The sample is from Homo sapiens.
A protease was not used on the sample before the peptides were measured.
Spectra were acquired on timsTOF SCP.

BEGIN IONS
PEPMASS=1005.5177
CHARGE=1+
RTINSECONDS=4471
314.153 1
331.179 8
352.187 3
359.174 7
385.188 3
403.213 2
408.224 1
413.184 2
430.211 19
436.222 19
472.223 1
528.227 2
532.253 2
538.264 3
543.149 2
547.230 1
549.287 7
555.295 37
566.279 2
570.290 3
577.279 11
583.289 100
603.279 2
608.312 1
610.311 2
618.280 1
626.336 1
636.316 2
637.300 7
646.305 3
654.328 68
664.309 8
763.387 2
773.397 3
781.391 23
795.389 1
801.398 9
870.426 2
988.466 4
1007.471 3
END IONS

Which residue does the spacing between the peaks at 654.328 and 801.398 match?
The two peaks differ by 147.070; this matches phenylalanine (F), residue mass 147.068.

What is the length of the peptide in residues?
Its length is 9 residues.

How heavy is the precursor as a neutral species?
Computed: 1004.510 Da. Method: (m/z − 1.00728) × 1.

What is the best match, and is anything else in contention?
[Gln->pyro-Glu]-QLPNFAFSV, probability 0.99

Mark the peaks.
ion	m/z
b5	583.29
b6	654.33
a5	555.30
y7	781.39
int(PNFA)	430.21
b4	436.22
int(PNFAF)	577.28
b7	801.40
int(PNFAFS)	664.31
b6-NH3	637.30
int(PNF)	359.17
a7	773.40
y5	570.29
y3	352.19
b8-H2O	870.43
y7-H2O	763.39
b6-H2O	636.32
a4	408.22
a6	626.34